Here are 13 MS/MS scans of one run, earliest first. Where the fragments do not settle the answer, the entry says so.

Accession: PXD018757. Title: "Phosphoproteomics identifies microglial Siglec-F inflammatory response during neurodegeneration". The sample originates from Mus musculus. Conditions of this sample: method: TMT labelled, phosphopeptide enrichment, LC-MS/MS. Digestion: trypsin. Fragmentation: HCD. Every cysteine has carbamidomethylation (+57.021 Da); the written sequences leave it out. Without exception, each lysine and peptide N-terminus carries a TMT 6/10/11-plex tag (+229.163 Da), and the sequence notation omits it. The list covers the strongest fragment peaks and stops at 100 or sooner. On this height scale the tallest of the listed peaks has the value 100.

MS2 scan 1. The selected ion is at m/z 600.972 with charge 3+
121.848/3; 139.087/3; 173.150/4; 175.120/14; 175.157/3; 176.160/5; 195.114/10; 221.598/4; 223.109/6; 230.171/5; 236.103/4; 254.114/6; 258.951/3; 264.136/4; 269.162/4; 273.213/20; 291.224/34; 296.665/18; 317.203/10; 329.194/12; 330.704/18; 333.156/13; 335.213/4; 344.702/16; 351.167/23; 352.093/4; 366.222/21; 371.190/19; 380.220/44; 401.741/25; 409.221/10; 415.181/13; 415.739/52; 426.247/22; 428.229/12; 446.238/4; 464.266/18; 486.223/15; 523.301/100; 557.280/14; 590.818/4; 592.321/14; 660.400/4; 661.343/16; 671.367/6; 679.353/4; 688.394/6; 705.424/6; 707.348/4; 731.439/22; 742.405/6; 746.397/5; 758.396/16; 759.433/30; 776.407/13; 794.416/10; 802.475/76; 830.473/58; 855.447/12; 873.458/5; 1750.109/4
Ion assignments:
- y1, 175.120
- y3, 329.194
- y4, 426.247
- y5, 523.301
- y9++, 486.223
- b5, 688.394
- b5++, 344.702
- b6, 759.433
- b6++, 380.220
- b7, 830.473
- b7++, 415.739
- b8++, 464.266
- y4-NH3, 409.221
- y6-H3PO4, 592.321
- y6-H3PO4++, 296.665
- y7-H3PO4, 679.353
- y8-H3PO4, 776.407
- y9-H3PO4, 873.458
- b5-NH3, 671.367
- b6-NH3, 742.405
- b11-H3PO4++, 590.818
- a5, 660.400
- a6, 731.439
- a7, 802.475
- internal PP, 195.114
- internal PSS(ph), 352.093
- cleaved tag, 230.171
Possible peptides:
  RGSSAAAPPSS(ph)PPPGR (prob. 0.98)
Modified residues: phosphorylation on S11 | Formula: C70[13C]4H123N23[15N]O26P | Theoretical neutral mass: 1799.8883 Da | Residues the ladder does not order: R1-A5, P9-S11, P14-G15

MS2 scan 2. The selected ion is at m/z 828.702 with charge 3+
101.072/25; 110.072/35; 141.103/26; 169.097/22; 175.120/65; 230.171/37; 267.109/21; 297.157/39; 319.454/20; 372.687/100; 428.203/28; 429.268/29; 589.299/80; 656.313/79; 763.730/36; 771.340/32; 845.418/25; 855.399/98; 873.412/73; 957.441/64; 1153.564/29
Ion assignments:
- y1, 175.120
- y6, 656.313
- y7, 771.340
- y9, 957.441
- b2, 429.268
- b3, 589.299
- y11-CH4SO, 1153.564
- b6-H3PO4, 873.412
- internal PA-CO, 141.103
- internal PA, 169.097
- internal QPA, 297.157
- immonium Q, 101.072
- immonium H, 110.072
- cleaved tag, 230.171
Possible peptides:
  QACSS(ph)QPAQM(ox)LSVDTGHADR (prob. 0.45)
  QACS(ph)SQPAQM(ox)LSVDTGHADR (prob. 0.40)
The site of the modification is ambiguous.

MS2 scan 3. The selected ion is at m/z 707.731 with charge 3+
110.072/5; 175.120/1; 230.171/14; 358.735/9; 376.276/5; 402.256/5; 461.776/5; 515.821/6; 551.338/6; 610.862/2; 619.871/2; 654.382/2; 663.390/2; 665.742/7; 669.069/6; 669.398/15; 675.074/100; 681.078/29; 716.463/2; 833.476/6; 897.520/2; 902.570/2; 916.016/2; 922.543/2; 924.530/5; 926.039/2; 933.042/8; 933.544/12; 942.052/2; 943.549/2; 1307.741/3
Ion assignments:
- y1, 376.276
- y4, 716.463
- y4++, 358.735
- b3++, 402.256
- b4, 902.570
- b5++, 515.821
- b6++, 551.338
- b7++, 619.871
- y6-H3PO4, 922.543
- y6-H3PO4++, 461.776
- b7-H2O++, 610.862
- b8-H3PO4, 1307.741
- b8-H3PO4++, 654.382
- precursor-H3PO4+++, 675.074
- immonium H, 110.072
- cleaved tag, 230.171
Possible peptides:
  KSEVQAHS(ph)PSRK (prob. 0.99)
Modified residues: phosphorylation on S8 | Formula: C80[13C]12H157N23[15N]3O28P | Theoretical neutral mass: 2120.1712 Da | Residues the ladder does not order: K1-E3, P9-R11

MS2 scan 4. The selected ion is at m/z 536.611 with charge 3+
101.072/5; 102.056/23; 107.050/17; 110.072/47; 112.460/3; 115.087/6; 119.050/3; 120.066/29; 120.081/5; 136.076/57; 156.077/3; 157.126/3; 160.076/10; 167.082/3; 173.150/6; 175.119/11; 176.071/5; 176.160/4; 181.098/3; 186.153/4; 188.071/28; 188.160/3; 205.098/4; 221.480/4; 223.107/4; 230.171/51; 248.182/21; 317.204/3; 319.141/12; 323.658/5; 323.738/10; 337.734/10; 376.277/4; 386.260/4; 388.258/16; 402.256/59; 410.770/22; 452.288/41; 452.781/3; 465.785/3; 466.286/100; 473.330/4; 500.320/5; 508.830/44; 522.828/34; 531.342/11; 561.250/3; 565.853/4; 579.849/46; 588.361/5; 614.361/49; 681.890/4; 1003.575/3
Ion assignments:
- y1, 120.066
- b1, 317.204
- b2++, 337.734
- b3++, 402.256
- b4++, 466.286
- b5++, 522.828
- b6++, 579.849
- y1-H2O, 102.056
- b7-H3PO4++, 614.361
- immonium Q, 101.072
- immonium Y, 136.076
- cleaved tag, 230.171
Possible peptides:
  SKEQLNS(ph)YT (prob. 0.95)
Modified residues: phosphorylation on S7 | Formula: C61[13C]8H113N14[15N]2O25P | Theoretical neutral mass: 1606.8009 Da | Residues the ladder does not order: S7-Y8

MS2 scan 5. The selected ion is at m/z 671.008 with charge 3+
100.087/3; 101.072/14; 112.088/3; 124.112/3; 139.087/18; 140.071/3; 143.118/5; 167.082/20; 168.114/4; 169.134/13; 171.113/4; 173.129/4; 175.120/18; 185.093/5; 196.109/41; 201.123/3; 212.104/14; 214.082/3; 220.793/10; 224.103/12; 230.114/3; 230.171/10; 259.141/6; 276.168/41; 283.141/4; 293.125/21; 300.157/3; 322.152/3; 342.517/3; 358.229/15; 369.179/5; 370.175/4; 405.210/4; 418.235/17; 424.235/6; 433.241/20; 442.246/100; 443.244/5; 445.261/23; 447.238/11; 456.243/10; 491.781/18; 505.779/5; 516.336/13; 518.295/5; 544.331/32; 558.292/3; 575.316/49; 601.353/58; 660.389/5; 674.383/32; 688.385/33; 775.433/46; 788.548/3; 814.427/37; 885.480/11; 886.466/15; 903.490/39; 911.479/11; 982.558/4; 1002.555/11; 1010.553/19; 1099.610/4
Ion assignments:
- y1, 175.120
- y2, 276.168
- y3, 405.210
- y4, 518.295
- y5, 575.316
- y6, 674.383
- y7, 775.433
- y8, 903.490
- y9, 1002.555
- y10, 1099.610
- b1, 358.229
- b2, 445.261
- b3, 544.331
- b4, 601.353
- b5, 688.385
- y2-NH3, 259.141
- y5-NH3, 558.292
- y8-H2O, 885.480
- y8-NH3, 886.466
- y8-H2O++, 443.244
- b7-H3PO4, 814.427
- b8-H3PO4, 911.479
- b9-H3PO4, 1010.553
- a3, 516.336
- a5, 660.389
- internal GL-CO, 143.118
- internal GL, 171.113
- internal TV-CO, 173.129
- internal TV, 201.123
- internal QT-H2O, 212.104
- internal QT, 230.114
- internal GLE, 300.157
- immonium Q, 101.072
- immonium R-NH3, 112.088
- cleaved tag, 230.171
Possible peptides:
  QSVGSGS(ph)PVQTVGLETR (prob. 0.95)
Modified residues: phosphorylation on S7 | Formula: C78[13C]4H141N23[15N]O32P | Theoretical neutral mass: 2009.9986 Da | Residues the ladder does not order: G6-S7

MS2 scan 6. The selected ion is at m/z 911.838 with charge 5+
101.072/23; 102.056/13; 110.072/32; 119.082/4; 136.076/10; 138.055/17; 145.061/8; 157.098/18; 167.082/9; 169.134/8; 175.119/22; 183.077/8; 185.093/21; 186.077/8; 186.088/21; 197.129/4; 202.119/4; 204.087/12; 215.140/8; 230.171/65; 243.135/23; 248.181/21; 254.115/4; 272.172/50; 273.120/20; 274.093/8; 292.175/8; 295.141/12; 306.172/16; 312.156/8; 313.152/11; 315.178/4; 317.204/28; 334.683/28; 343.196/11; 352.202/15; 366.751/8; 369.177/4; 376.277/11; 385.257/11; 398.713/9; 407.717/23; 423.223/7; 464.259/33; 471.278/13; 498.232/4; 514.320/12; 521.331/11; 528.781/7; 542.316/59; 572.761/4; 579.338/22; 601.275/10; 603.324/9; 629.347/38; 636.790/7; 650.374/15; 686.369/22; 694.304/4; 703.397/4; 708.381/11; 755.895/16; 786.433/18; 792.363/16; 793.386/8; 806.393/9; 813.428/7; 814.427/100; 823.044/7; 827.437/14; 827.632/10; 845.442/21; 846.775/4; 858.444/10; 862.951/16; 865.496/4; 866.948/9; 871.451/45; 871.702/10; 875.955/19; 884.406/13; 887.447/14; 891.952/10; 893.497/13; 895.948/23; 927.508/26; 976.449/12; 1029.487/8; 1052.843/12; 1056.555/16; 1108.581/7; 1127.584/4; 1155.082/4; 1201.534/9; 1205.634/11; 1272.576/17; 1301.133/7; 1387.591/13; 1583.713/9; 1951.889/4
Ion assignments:
- y1, 175.119
- y2, 272.172
- y3, 385.257
- y5, 579.338
- y6, 708.381
- y7, 845.442
- y7++, 423.223
- b1, 317.204
- b3, 471.278
- b4, 542.316
- b5, 629.347
- b6, 686.369
- b7, 814.427
- b8, 927.508
- b9, 1056.555
- b10, 1127.584
- y7-H2O, 827.437
- y9-H3PO4, 1029.487
- y10-H3PO4++, 572.761
- y11-H3PO4, 1201.534
- y11-H3PO4++, 601.275
- y12-H3PO4, 1272.576
- y12-H3PO4++, 636.790
- y13-H3PO4, 1387.591
- y13-H3PO4++, 694.304
- y15-H3PO4, 1583.713
- y15-H3PO4++, 792.363
- y17-H3PO4++, 884.406
- y19-H3PO4, 1951.889
- y19-H3PO4++, 976.449
- y20-H3PO4++, 1155.082
- y22-H3PO4++, 1301.133
- a4, 514.320
- a7, 786.433
- internal SG, 145.061
- internal SP-CO, 157.098
- internal SP-H2O, 167.082
- internal PV-CO, 169.134
- internal SP, 185.093
- internal GQ, 186.088
- internal PV, 197.129
- internal LE-CO, 215.140
- internal LE, 243.135
- internal SGQ, 273.120
- internal PSQ-H2O, 295.141
- internal PVD, 312.156
- internal PSQ, 313.152
- internal PSPS, 369.177
- internal PGASGQ, 498.232
- internal YK, 521.331
- internal EYK, 650.374
- immonium Q, 101.072
- immonium E, 102.056
- immonium H, 110.072
- immonium Y, 136.076
- cleaved tag, 230.171
Possible peptides:
  SPGASGQLEASSPSQGSVEYKPSPSPVDAGDS(ph)DHEGHIPR (prob. 0.99)
Modified residues: phosphorylation on S32 | Formula: C184[13C]8H299N52[15N]2O72P | Theoretical neutral mass: 4554.1342 Da | Residues the ladder does not order: P2-G3, S11-D33, G36-H37

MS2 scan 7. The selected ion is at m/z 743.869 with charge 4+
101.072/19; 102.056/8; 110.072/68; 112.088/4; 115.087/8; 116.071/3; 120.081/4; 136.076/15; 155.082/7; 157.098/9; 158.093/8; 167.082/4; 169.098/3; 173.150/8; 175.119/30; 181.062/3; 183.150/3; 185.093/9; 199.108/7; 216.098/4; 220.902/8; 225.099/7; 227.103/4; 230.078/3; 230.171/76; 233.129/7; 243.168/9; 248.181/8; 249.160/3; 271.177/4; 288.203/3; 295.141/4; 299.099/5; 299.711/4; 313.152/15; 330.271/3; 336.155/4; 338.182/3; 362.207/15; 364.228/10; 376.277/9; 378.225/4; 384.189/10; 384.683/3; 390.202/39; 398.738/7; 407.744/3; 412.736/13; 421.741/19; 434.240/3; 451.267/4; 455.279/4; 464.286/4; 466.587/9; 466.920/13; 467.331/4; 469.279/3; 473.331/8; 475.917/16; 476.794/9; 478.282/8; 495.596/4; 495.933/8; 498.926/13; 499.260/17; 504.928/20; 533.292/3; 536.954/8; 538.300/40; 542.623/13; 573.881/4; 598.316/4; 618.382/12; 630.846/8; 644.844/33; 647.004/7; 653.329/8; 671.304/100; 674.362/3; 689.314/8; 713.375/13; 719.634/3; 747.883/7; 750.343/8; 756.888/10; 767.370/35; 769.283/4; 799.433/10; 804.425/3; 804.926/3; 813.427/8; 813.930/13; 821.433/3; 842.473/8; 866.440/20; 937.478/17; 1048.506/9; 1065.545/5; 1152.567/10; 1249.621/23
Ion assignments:
- y1, 175.119
- y2, 288.203
- y3, 451.267
- y4, 538.300
- y5, 653.329
- y6, 767.370
- y6++, 384.189
- y7, 866.440
- y8, 937.478
- y10, 1152.567
- y11, 1249.621
- b1, 390.202
- b4, 769.283
- y1-NH3, 158.093
- y2-NH3, 271.177
- y3-NH3, 434.240
- y6-NH3, 750.343
- y9-NH3, 1048.506
- b4-H3PO4, 671.304
- b7-H3PO4++, 644.844
- b8-H3PO4++, 713.375
- b9-H3PO4++, 756.888
- b10-H3PO4++, 813.427
- a1, 362.207
- internal PS-CO, 157.098
- internal PS-H2O, 167.082
- internal PS, 185.093
- internal SQ, 216.098
- internal HS, 225.099
- internal ND, 230.078
- internal PSQ-H2O, 295.141
- internal PSQ, 313.152
- internal HSL, 338.182
- internal PYK, 618.382
- internal PYKHS, 842.473
- immonium Q, 101.072
- immonium H, 110.072
- immonium R-NH3, 112.088
- immonium Y, 136.076
- cleaved tag, 230.171
- b10-H3PO4++ 13C, 813.930
Possible peptides:
  CPS(ph)DPYKHSLPSQAVNDSYLR (prob. 0.99)
Modified residues: phosphorylation on S3 | Formula: C121[13C]8H201N32[15N]2O42PS | Theoretical neutral mass: 2971.4305 Da | Residues the ladder does not order: P2-D4, P5-L10, S12-Q13

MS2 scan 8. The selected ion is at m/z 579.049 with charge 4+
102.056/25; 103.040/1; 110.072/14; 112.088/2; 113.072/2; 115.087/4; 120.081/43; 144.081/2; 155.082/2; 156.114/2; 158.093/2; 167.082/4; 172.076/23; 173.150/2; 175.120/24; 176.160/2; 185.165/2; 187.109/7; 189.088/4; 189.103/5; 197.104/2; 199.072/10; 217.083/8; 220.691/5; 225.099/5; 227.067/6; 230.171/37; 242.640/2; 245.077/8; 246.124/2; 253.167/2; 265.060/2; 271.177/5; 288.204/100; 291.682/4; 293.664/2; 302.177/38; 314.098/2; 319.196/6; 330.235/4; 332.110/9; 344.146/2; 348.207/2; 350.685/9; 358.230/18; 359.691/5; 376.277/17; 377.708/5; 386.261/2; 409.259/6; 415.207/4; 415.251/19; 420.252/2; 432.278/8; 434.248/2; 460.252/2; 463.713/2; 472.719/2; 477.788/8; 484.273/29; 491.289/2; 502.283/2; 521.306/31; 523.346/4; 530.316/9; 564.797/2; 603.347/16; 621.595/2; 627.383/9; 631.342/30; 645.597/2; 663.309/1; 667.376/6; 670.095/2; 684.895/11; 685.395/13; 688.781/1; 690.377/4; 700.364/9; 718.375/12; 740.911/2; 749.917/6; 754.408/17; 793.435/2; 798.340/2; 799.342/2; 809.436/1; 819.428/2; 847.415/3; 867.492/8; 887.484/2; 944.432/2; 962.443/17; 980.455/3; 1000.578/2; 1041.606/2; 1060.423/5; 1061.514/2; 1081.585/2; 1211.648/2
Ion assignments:
- y1, 175.120
- y2, 288.204
- y4, 460.252
- y5++, 409.259
- y6++, 477.788
- y7, 1041.606
- y7++, 521.306
- y9++, 627.383
- y10++, 684.895
- b1, 358.230
- b2, 415.251
- b7, 1060.423
- y1-NH3, 158.093
- y2-NH3, 271.177
- b3-H3PO4, 484.273
- b4-H3PO4, 631.342
- b5-H3PO4, 718.375
- b5-H2O, 798.340
- b6-H3PO4, 847.415
- b7-H3PO4, 962.443
- b8-H3PO4, 1061.514
- a1, 330.235
- internal SE-CO, 189.088
- internal SH-CO, 197.104
- internal SE-H2O, 199.072
- internal SE, 217.083
- internal SH, 225.099
- internal ED-H2O, 227.067
- internal ED, 245.077
- internal SED-H2O, 314.098
- internal SED, 332.110
- internal EDV, 344.146
- internal KGD, 530.316
- internal HKGD, 667.376
- immonium E, 102.056
- immonium H, 110.072
- immonium R-NH3, 112.088
- immonium F, 120.081
- cleaved tag, 230.171
- y10++ 13C, 685.395
- b5-H2O 13C, 799.342
Possible peptides:
  QGS(ph)FSEDVISHKGDLR (prob. 0.85)
  QGSFS(ph)EDVISHKGDLR (prob. 0.15)
The site of the modification is ambiguous.
Modified residues: phosphorylation on S3 | Formula: C91[13C]8H160N25[15N]2O34P | Theoretical neutral mass: 2312.1568 Da | Residues the ladder does not order: S3-E6, V8-I9, G13-D14

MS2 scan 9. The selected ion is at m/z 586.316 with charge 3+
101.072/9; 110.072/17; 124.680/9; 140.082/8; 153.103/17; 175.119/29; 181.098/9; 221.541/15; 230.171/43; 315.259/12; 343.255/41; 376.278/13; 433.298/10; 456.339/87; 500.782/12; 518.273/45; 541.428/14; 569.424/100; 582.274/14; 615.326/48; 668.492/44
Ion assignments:
- y1, 175.119
- y4, 582.274
- b1, 343.255
- b2, 456.339
- b3, 569.424
- b4, 668.492
- y4-CH4SO, 518.273
- y5-CH4SO, 615.326
- a1, 315.259
- a3, 541.428
- immonium Q, 101.072
- cleaved tag, 230.171
Possible peptides:
  ILIVTQT(ph)PPYM(ox)R (prob. 0.90)
  ILIVT(ph)QTPPYM(ox)R (prob. 0.05)
The site of the modification is ambiguous.
Modified residues: phosphorylation on T7 and oxidation on M11 | Formula: C74[13C]4H131N17[15N]O23PS | Theoretical neutral mass: 1755.9197 Da | Residues the ladder does not order: T5-P8, P9-M11

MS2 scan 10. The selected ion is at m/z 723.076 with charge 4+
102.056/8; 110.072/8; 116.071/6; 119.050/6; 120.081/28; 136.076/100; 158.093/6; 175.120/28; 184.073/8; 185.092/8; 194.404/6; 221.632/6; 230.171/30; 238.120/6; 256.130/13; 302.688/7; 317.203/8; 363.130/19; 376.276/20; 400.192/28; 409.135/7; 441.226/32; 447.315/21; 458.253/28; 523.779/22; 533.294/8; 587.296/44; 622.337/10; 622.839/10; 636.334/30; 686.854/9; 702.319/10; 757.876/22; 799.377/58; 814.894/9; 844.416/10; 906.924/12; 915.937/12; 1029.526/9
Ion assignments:
- y1, 175.120
- y3, 458.253
- y4, 587.296
- y5, 702.319
- y6, 799.377
- y6++, 400.192
- b1, 317.203
- y1-NH3, 158.093
- y3-NH3, 441.226
- b3-H3PO4, 533.294
- b7-H3PO4++, 523.779
- b9-H3PO4++, 636.334
- b11-H3PO4++, 757.876
- b12-H3PO4++, 814.894
- immonium E, 102.056
- immonium F, 120.081
- immonium Y, 136.076
- cleaved tag, 230.171
Possible peptides:
  SFS(ph)VEREPQENNSNYPDEPWR (prob. 0.90)
  S(ph)FSVEREPQENNSNYPDEPWR (prob. 0.05)
The site of the modification is ambiguous.
Modified residues: phosphorylation on S3 | Formula: C119[13C]4H179N33[15N]O45P | Theoretical neutral mass: 2888.2606 Da | Residues the ladder does not order: F2-Y15, P19-W20

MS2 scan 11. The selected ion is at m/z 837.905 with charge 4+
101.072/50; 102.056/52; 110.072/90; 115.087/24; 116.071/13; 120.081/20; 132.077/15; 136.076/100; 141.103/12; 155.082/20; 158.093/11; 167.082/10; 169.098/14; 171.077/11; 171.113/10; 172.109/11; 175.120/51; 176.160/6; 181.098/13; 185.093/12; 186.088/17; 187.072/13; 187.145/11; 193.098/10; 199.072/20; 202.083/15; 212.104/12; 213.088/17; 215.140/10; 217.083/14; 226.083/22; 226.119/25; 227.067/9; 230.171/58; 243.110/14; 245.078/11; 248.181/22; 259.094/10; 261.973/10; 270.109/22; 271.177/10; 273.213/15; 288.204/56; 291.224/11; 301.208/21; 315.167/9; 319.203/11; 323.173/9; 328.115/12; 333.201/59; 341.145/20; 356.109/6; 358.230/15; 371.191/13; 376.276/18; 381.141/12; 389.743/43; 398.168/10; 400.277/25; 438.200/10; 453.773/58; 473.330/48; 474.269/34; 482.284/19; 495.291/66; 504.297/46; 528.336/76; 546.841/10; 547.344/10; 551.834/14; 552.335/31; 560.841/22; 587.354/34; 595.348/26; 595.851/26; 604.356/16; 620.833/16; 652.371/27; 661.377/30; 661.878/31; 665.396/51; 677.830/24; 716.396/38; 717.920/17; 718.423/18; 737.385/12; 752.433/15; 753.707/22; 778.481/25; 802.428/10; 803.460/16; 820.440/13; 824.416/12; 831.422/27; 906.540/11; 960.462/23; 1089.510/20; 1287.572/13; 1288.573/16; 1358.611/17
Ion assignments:
- y1, 175.120
- y2, 288.204
- y4, 474.269
- y5, 587.354
- y6, 716.396
- y7, 831.422
- y8, 960.462
- y9, 1089.510
- b1, 301.208
- b2, 400.277
- b3, 528.336
- b4, 665.396
- b4++, 333.201
- b5, 778.481
- b5++, 389.743
- b6, 906.540
- b6++, 453.773
- b7++, 504.297
- b8++, 560.841
- b9++, 604.356
- b10++, 661.377
- b11++, 717.920
- y1-NH3, 158.093
- y2-NH3, 271.177
- y11-H3PO4, 1287.572
- y12-H3PO4, 1358.611
- b7-H2O++, 495.291
- b8-H2O++, 551.834
- b9-H2O++, 595.348
- b10-H2O++, 652.371
- b12-H2O++, 752.433
- a1, 273.213
- internal LG, 171.113
- internal GE, 187.072
- internal TI-CO, 187.145
- internal SE-H2O, 199.072
- internal SN, 202.083
- internal TI, 215.140
- internal SE, 217.083
- internal ED-H2O, 227.067
- internal NQ, 243.110
- internal ED, 245.078
- internal EE, 259.094
- internal ISN, 315.167
- immonium Q, 101.072
- immonium E, 102.056
- immonium H, 110.072
- cleaved tag, 230.171
- b9-H2O++ 13C, 595.851
- b10++ 13C, 661.878
- b11++ 13C, 718.423
- y11-H3PO4 13C, 1288.573
Possible peptides:
  AVQHLQTISNLSENQAS(ph)EEEDELGELR (prob. 0.80)
  AVQHLQTISNLS(ph)ENQASEEEDELGELR (prob. 0.15)
The site of the modification is ambiguous.

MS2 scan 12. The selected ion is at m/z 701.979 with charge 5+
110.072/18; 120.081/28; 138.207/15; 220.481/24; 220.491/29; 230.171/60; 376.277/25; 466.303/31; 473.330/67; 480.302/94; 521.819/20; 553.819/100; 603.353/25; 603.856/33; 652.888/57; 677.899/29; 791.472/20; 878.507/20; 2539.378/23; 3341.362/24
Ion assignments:
- y1, 376.277
- y2, 473.330
- b5++, 480.302
- b6++, 553.819
- b7++, 603.353
- b8++, 652.888
- immonium F, 120.081
- cleaved tag, 230.171
- b7++ 13C, 603.856
Possible peptides:
  KGESVM(ox)VVPTLS(ph)EEEAKQCFPK (prob. 0.55)
  KGESVM(ox)VVPT(ph)LSEEEAKQCFPK (prob. 0.35)
The site of the modification is ambiguous.

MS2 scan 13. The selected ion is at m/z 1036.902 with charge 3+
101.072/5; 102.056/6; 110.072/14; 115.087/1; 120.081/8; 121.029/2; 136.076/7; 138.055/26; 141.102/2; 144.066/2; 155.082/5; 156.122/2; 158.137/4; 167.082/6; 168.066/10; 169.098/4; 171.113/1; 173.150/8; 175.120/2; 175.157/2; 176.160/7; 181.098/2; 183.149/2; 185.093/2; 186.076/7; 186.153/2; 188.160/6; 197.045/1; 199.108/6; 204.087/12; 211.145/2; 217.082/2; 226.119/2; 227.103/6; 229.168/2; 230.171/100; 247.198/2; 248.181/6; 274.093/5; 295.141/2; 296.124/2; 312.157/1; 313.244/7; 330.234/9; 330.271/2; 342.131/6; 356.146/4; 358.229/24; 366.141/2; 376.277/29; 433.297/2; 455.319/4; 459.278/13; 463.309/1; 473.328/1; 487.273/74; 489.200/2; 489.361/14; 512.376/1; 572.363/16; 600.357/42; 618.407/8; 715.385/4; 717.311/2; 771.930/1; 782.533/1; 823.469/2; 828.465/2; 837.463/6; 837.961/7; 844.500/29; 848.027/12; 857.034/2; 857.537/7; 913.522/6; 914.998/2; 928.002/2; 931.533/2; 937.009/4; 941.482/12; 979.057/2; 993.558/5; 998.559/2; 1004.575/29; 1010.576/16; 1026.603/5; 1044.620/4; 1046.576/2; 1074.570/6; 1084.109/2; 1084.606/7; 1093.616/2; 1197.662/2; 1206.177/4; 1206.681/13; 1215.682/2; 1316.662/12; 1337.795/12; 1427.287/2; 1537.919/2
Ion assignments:
- y1, 376.277
- y2, 489.361
- y3, 618.407
- y5, 844.500
- y6, 931.533
- y7, 1044.620
- y14++, 1084.606
- b1, 358.229
- b2, 487.273
- b3, 600.357
- b6, 941.482
- b9, 1316.662
- b10++, 837.463
- y6-H2O, 913.522
- y7-H2O, 1026.603
- y10-H3PO4, 1337.795
- y11-H3PO4++, 848.027
- y17-H3PO4++, 1206.177
- b10-H2O++, 828.465
- b15-H3PO4++, 1084.109
- a1, 330.234
- a2, 459.278
- a3, 572.363
- internal SP-H2O, 167.082
- internal IP-CO, 183.149
- internal SP, 185.093
- internal PE-CO, 199.108
- internal IP, 211.145
- internal PE, 227.103
- internal PED, 342.131
- internal PEE, 356.146
- internal KP, 455.319
- internal PEDF, 489.200
- internal PEDFLD, 717.311
- immonium Q, 101.072
- immonium E, 102.056
- immonium F, 120.081
- cleaved tag, 230.171
- b10++ 13C, 837.961
Possible peptides:
  QEIPEDFLDKPT(ph)LLSPEELK (prob. 0.65)
  QEIPEDFLDKPTLLS(ph)PEELK (prob. 0.35)
The site of the modification is ambiguous.